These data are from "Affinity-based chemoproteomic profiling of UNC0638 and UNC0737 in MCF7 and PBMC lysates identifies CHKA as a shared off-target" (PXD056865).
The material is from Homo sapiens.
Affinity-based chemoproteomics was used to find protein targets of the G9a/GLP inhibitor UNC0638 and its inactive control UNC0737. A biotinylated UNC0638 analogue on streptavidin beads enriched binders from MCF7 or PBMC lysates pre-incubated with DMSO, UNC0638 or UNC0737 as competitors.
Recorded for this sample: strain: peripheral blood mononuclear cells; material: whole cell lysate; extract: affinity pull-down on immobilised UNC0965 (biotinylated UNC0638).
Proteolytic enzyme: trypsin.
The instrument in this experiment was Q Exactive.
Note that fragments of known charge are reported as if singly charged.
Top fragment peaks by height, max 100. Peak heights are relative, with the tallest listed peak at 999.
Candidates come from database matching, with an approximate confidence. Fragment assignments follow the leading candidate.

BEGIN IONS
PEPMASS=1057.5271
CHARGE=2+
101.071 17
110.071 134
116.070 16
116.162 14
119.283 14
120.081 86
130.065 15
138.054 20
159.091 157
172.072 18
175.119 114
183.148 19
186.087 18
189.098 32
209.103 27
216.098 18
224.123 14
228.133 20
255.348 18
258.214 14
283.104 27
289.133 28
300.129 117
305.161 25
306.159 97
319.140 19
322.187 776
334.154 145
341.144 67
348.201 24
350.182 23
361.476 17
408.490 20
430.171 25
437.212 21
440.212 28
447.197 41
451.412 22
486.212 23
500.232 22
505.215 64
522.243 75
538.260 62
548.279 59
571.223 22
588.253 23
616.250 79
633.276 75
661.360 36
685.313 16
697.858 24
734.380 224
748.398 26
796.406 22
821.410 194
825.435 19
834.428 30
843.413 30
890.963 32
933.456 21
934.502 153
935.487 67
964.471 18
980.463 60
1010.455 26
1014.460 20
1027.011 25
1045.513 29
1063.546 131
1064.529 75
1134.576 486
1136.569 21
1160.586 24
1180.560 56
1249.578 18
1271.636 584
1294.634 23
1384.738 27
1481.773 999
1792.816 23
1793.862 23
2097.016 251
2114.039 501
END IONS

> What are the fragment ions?
101.071 immonium Q, 110.071 immonium H, 120.081 immonium F, 159.091 immonium W, 172.072 int(NG), 175.119 y1, 186.087 int(GQ), 209.103 int(HA), 300.129 int(NGQ), 305.161 y2-NH3, 306.159 a2, 319.140 int(FNG), 322.187 y2, 334.154 b2, 348.201 int(PIH), 437.212 y3, 447.197 int(FNGQ), 505.215 b4, 538.260 y4, 548.279 int(PIHAE), 616.250 b5-NH3, 633.276 b5, 734.380 y6, 796.406 y14-H2O++, 821.410 y7, 843.413 b7, 890.963 y16++, 934.502 y8, 964.471 y17++, 980.463 b8, 1045.513 y9-H2O, 1063.546 y9, 1134.576 y10, 1180.560 b10, 1271.636 y11, 1384.738 y12, 1481.773 y13, 2114.039 prec

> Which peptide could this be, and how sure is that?
- WFNGQPIHAELSPVTDFR (99%)